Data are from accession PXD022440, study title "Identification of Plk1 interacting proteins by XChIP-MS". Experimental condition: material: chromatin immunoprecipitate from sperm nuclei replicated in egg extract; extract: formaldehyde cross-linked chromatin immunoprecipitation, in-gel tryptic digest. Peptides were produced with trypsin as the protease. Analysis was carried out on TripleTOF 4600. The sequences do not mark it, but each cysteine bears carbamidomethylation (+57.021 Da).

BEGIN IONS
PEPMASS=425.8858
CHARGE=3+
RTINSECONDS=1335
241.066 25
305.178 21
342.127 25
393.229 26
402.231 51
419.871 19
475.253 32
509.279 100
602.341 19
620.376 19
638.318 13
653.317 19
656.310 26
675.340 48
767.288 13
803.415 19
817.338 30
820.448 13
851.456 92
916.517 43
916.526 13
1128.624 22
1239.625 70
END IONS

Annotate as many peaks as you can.
475.253 → y4+
675.340 → y6+
803.415 → y7+
916.517 → y8+
509.279 → y9++
342.127 → b3-H2O+

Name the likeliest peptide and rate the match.
EETLKAEEQAK
P(correct): 99%

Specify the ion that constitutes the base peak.
The annotation at m/z 509.279 is y9++, which stands for the last 9 residues (TLKAEEQAK), charge 2+.